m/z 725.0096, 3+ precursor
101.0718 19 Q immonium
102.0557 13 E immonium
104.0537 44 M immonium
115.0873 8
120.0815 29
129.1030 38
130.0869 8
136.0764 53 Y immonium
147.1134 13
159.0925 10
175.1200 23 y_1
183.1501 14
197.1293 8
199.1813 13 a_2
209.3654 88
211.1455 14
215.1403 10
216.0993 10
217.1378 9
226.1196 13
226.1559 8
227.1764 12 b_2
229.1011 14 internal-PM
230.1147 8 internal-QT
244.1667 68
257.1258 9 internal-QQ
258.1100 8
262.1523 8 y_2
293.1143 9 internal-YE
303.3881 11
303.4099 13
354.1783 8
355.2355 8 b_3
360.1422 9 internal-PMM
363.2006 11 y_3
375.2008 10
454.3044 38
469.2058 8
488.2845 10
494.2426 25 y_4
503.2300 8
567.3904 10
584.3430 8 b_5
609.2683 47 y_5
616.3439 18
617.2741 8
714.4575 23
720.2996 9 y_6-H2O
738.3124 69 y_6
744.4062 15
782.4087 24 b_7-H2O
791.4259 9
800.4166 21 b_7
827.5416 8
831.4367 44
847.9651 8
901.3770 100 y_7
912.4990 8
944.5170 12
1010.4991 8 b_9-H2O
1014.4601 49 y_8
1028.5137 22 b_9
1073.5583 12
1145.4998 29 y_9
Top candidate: LLQQTSEPMMLYEDMTSR (0.99)
Chemical formula: C91H149N23O32S3
Calculated monoisotopic mass: 2171.9901 Da
Mass error: +7.8 ppm
Explained intensity: 51%
Bonds covered: 13 of 17
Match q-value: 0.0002
Species: Drosophila melanogaster
Order not shown by the fragments: Q4-T5, S6-E7, P8-M9

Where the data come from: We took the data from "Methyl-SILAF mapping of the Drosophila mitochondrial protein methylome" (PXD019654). This sample is of Drosophila melanogaster origin. Enzyme: trypsin. Fragment ions were generated by HCD.